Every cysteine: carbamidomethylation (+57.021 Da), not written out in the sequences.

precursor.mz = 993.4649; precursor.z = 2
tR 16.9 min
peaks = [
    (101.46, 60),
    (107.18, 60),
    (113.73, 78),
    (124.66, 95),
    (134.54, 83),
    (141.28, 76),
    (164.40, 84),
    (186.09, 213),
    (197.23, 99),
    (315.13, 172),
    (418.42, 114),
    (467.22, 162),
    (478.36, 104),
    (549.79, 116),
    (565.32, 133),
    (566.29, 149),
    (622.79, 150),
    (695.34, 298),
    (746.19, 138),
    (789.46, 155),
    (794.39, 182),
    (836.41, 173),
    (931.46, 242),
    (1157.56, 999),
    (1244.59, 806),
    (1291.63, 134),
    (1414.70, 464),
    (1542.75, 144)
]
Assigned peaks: 467.22 y3 +YER, 566.29 y4 +V, 695.34 y5 +E, 794.39 y6 +V, 931.46 y7 +H, 1157.56 y9 +PE, 1244.59 y10 +S, 622.79 y10^2, 1414.70 y12 +GL, 1542.75 y13 +Q, 836.41 y14^2 +E, 186.09 b2 +GQ, 315.13 b3 +E
First choice: GQEEQGLSPEHVEVYER
Certainty: almost certain, 99%
Not ruled out: -
PTMs: none; Molecular formula: C84H128N24O32; Monoisotopic mass: 1984.9126 Da; Error: +1.3 ppm; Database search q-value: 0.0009; Protein match: Protamine-2 (PRM2, P04554); Position in protein: 30-46; Taxon: Homo sapiens; Peptide ends: one end was not made by the enzyme

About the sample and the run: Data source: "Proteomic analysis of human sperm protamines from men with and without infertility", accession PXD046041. Taxonomy: Homo sapiens. Conditions of this sample: material: sperm; extract: acid-extracted protamines, gel bands of protamine 1 and 2. Protein digestion was performed with trypsin. Acquired on Orbitrap Fusion Lumos.